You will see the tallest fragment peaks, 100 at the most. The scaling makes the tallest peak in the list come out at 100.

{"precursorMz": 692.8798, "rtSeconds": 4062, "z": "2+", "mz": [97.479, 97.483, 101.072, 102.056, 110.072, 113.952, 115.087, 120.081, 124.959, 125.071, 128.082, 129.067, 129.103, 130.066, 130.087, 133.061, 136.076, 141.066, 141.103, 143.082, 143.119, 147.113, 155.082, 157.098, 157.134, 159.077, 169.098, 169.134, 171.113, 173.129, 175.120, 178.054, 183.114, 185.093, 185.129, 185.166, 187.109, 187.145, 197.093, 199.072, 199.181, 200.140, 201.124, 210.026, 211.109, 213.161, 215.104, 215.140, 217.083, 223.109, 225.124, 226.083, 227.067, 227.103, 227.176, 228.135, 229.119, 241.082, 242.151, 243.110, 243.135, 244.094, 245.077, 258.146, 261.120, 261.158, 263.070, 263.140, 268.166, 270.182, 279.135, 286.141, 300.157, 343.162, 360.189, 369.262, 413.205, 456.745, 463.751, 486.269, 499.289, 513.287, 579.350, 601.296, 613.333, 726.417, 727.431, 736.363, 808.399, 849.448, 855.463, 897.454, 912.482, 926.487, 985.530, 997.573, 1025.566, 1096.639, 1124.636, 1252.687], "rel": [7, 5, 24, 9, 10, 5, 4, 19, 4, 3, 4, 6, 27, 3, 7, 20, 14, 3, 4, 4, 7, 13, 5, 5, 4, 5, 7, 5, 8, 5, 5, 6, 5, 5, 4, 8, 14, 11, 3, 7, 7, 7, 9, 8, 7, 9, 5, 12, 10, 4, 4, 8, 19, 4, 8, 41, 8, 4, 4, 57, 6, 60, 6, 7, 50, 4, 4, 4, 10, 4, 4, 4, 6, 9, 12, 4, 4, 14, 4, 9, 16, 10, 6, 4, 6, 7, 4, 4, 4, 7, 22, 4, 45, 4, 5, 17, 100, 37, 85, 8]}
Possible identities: {"VLRDELEGLVQN": "high, 99%"}
Mods: none
Error: +6.7 ppm
Intensity explained: 64%
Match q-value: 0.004
Measured neutral mass: 1383.745 Da
Peptide ends: one end was not made by the enzyme
Residues whose order the peaks leave open: V1-L2, D4-E5
Interpreted peaks: [(133.061, "y(1)"), (261.120, "y(2)"), (360.189, "y(3)"), (213.161, "b(2)"), (369.262, "b(3)"), (613.333, "b(5)"), (726.417, "b(6)"), (855.463, "b(7)"), (912.482, "b(8)"), (456.745, "b(8) 2+"), (1025.566, "b(9)"), (513.287, "b(9) 2+"), (1124.636, "b(10)"), (1252.687, "b(11)"), (243.110, "y(2)-H2O"), (244.094, "y(2)-NH3"), (343.162, "y(3)-NH3"), (185.166, "a(2)"), (997.573, "a(9)"), (1096.639, "a(10)"), (143.119, "internal-GL-CO"), (171.113, "internal-GL"), (200.140, "internal-VQ-CO"), (215.140, "internal-EL-CO"), (217.083, "internal-DE-CO"), (225.124, "internal-EL-H2O"), (227.067, "internal-DE-H2O"), (228.135, "internal-VQ"), (243.135, "internal-EL"), (245.077, "internal-DE"), (270.182, "internal-GLV"), (300.157, "internal-LEG"), (101.072, "immonium Q"), (102.056, "immonium E")]

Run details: The proteins underwent trypsin digestion. Which instrument and fragmentation? Q Exactive and HCD.